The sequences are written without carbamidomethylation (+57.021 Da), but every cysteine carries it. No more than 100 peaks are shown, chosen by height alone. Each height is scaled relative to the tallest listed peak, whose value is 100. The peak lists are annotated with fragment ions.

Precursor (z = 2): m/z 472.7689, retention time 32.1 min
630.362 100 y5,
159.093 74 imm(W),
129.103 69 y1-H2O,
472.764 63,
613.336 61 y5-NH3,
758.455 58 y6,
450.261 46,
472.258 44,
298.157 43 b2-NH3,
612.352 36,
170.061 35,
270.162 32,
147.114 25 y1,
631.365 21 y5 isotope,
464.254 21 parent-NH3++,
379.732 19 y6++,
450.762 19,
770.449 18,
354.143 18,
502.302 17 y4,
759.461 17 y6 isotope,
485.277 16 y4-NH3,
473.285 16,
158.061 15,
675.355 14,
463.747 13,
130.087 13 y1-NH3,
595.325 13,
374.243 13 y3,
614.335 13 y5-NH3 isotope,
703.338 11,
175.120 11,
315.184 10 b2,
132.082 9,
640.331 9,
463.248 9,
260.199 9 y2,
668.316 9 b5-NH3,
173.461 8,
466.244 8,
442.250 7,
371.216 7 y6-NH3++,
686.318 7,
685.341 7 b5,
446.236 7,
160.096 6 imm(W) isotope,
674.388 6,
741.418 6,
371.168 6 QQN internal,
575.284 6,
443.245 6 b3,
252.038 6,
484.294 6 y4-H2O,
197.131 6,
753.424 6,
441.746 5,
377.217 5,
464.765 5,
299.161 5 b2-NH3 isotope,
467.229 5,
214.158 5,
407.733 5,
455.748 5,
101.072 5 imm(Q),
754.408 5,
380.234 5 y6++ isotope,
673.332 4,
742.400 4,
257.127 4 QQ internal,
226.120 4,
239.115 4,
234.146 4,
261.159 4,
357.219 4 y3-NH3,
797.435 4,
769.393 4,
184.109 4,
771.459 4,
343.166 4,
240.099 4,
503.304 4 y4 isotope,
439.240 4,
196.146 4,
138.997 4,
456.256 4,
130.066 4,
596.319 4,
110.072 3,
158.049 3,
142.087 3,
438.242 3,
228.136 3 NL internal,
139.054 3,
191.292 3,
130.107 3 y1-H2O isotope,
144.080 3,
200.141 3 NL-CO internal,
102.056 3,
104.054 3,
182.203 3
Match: WKQQNLK
Match probability: 99%
PTMs: none | Molecular formula: C43H69N13O11 | Share of listed intensity explained: 51% | Cleavages seen: 6 of 6 | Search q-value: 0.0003 | From protein: Villin-1 (VIL1, P09327) | Position in protein: 815-821 | Organism: Homo sapiens | Measured neutral mass: 943.523 Da

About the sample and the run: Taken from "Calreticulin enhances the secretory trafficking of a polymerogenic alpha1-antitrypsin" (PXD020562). The analysed material came from Homo sapiens. Conditions of this sample: strain: Huh7.5; material: hepatoma cells; treatment: transfected with eYFP-ATZ; extract: GFP-Trap pull-down of eYFP-ATZ. Cleavage enzyme: trypsin. Fragmentation | HCD.